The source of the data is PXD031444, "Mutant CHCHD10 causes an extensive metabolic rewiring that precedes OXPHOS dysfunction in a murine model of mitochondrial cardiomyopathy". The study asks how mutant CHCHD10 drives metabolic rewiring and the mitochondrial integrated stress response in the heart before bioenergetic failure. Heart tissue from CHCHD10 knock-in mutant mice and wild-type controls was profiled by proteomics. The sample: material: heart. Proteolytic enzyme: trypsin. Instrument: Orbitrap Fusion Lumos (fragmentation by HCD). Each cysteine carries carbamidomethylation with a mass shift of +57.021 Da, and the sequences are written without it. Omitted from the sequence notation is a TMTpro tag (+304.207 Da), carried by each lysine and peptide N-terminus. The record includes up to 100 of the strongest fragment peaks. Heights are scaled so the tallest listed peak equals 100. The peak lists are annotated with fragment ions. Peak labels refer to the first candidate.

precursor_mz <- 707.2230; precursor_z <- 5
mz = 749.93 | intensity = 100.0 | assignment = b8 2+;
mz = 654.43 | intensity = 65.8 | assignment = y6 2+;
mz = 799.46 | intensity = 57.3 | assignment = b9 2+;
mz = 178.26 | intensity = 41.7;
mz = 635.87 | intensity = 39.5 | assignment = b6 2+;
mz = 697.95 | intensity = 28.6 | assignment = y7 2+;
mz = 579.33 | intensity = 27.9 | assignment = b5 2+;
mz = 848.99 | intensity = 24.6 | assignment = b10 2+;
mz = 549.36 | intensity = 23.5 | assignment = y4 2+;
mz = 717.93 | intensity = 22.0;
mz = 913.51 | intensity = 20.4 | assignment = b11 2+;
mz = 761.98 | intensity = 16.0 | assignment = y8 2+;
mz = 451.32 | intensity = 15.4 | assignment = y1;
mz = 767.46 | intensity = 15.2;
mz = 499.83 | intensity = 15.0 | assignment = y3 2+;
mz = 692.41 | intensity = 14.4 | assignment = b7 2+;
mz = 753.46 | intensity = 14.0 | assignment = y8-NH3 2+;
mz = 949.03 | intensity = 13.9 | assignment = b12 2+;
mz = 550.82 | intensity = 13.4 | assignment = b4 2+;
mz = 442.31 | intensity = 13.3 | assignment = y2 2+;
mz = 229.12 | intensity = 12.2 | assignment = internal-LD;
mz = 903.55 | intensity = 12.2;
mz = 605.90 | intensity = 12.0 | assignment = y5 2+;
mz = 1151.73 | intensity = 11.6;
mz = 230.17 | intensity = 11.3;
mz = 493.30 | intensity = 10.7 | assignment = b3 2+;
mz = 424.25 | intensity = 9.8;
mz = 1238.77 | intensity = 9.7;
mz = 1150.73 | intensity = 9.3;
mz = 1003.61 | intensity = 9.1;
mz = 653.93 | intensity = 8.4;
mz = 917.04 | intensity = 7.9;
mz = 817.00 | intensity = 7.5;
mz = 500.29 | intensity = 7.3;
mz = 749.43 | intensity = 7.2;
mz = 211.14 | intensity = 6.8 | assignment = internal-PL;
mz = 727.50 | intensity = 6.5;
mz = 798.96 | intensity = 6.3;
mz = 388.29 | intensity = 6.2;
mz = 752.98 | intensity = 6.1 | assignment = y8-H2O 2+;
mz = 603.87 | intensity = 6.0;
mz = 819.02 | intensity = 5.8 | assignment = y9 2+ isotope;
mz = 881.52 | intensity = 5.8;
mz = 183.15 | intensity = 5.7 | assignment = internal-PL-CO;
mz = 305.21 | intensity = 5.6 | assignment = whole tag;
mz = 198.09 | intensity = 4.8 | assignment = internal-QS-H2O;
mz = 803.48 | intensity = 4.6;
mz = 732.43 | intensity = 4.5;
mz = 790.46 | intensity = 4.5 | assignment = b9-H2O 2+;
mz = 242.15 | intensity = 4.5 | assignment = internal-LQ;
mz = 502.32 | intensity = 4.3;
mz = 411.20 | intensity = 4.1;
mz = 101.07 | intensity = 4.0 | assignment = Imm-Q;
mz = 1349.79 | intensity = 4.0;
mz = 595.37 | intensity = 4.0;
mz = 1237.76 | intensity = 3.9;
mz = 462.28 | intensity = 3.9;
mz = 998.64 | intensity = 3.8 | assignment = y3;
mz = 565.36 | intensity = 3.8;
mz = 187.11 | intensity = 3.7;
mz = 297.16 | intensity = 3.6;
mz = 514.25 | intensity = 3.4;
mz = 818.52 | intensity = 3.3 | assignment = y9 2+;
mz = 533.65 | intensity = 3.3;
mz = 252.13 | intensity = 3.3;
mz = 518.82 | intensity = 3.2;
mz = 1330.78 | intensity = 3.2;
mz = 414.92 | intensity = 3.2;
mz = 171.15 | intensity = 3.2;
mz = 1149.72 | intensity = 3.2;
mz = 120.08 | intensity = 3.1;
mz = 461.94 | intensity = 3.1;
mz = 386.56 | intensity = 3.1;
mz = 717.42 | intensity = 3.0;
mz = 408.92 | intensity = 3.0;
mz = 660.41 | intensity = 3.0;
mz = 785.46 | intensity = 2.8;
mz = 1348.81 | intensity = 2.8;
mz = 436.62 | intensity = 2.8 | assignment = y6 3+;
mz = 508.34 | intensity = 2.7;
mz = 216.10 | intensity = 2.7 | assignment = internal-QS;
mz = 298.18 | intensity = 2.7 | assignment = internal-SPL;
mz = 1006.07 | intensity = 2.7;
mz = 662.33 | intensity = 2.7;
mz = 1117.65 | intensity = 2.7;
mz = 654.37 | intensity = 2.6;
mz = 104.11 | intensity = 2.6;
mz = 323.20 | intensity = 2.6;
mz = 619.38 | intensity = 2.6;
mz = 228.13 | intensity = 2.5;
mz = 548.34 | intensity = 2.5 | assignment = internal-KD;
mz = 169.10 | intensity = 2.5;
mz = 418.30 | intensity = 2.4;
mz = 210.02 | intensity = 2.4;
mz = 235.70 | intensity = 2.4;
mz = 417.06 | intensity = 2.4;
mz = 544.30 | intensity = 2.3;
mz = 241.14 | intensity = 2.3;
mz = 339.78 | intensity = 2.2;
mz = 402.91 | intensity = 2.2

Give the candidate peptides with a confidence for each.
M(+15.99)TKDGLLDVVEALQSPLVDKK
Conf.: near certain, 99%

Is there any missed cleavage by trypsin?
2 missed, following K3 and K20.

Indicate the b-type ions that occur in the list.
b3, b4, b5, b6, b7, b8, b9, b10, b11 and b12.